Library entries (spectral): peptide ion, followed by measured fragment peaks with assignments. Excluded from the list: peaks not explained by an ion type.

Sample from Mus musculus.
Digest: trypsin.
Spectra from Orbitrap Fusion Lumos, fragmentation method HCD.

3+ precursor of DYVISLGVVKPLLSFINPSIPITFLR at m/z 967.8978
120.081, 39 [immonium F]; 136.075, 9 [immonium Y]; 167.082, 7 [int(PS-H2O)]; 175.119, 8 [y_1]; 183.149, 6 [int(PL-CO)]
185.092, 8 [int(PS)]; 201.124, 4 [int(IS)]; 211.143, 8 [int(PL)]; 228.133, 7 [int(IN)]; 228.171, 6 [int(VK)]
251.102, 24 [a_2]; 279.097, 52 [b_2]; 280.165, 11 [int(PSI-H2O)]; 298.175, 5 [int(PSI)]; 357.214, 5 [int(SLGV)]
373.732, 8 [y_6^2]; 378.166, 49 [b_3]; 452.322, 5 [int(KPLL)]; 491.249, 12 [b_4]; 522.314, 13 [y_9^2]
558.325, 4 [int(PLLSF)]; 560.270, 19 [b_5-H2O]; 578.280, 9 [b_5]; 673.359, 7 [b_6-H2O]; 746.455, 82 [y_6]
847.454, 7 [b_8]; 859.542, 9 [y_7]; 914.544, 5 [y_16^2]; 1043.623, 100 [y_9]; 1157.668, 51 [y_10]
1270.745, 9 [y_11]; 1271.752, 9 [y_11 13C]; 1466.871, 9 [b_14-H2O]; 1467.840, 4 [b_14-NH3]; 1484.868, 5 [b_14]
Reliability: high